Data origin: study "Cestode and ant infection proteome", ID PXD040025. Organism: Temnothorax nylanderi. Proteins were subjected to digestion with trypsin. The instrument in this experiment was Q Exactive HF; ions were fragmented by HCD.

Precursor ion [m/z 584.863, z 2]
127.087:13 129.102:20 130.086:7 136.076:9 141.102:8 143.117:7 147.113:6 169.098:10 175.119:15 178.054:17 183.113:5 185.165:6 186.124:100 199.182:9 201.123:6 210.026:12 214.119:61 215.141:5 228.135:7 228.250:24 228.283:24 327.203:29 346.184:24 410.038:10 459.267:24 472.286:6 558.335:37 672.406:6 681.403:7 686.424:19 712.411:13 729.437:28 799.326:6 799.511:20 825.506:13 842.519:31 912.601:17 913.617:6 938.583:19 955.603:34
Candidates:
* NVLLK[+43.0058]VLGNR, probability 90%
Formula: C51H93N17O14
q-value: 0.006
Residues whose order the peaks leave open: N1-V2, G8-N9
Assignments:
186.124  a2
214.119  b2
558.335  y5
955.603  y8
842.519  y7
327.203  b3
729.437  y6
459.267  y4
346.184  y3
938.583  y8-NH3
175.119  y1
712.411  y6-NH3